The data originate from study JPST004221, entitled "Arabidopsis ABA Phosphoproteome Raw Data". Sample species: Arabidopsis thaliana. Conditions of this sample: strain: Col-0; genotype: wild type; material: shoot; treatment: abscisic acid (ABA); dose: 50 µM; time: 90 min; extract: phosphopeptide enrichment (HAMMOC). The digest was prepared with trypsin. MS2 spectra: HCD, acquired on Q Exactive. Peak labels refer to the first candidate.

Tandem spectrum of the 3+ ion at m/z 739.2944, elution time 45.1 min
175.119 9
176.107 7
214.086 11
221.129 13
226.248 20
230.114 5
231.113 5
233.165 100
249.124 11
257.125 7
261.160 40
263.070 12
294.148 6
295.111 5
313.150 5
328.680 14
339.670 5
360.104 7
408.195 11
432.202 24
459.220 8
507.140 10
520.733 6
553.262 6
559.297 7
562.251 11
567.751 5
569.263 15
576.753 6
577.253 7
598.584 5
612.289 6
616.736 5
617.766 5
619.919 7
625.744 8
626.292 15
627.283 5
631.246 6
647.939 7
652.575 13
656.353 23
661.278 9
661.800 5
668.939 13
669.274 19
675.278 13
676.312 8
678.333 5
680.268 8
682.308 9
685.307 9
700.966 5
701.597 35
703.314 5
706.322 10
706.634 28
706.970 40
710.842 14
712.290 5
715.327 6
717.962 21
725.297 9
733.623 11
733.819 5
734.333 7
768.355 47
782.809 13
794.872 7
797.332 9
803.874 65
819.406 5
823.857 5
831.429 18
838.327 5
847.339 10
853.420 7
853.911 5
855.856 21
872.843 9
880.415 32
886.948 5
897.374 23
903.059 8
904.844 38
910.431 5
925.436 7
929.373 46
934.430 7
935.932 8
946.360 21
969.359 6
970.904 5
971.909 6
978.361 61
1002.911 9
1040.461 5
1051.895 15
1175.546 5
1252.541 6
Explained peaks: a2 at 233.165; b2 at 261.160; y2 at 294.148; int DED at 360.104; b3 at 408.195; int M(ox)DED at 507.140; y9^2 at 520.733; y5 at 553.262; y10-H3PO4^2 at 562.251; y16^3 at 652.575; y12-H3PO4^2 at 676.312; y6 at 682.308; y17^3 at 701.597; precursor-H3PO4^3 at 706.634; precursor-H3PO4^3 isotope at 706.970; precursor-CH4SO^3 at 717.962; y12^2 at 725.297; precursor-NH3^3 at 733.623; y13-H3PO4^2 at 733.819; y13^2 at 782.809; y7 at 797.332; y14-H2O^2 at 838.327; y15-H3PO4^2 at 855.856; y15-CH4SO^2 at 872.843; y15^2 at 904.844; y8 at 925.436; y16-H3PO4^2 at 929.373; y16-CH4SO^2 at 946.360; y16-H2O^2 at 969.359; y16^2 at 978.361; y17-H3PO4^2 at 1002.911; y9 at 1040.461; y17^2 at 1051.895; y11-H3PO4 at 1252.541
Potential peptides:
  LFM(ox)DEDVET(ph)DKDEASTM(ox)K - 99%
Mods: oxidation on M3, phosphorylation on T9 and oxidation on M17 | Chemical formula: C87H139N20O41PS2 | Mass error: +1.3 ppm | Share of listed intensity explained: 48% | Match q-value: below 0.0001 | Precursor neutral mass: 2214.861 Da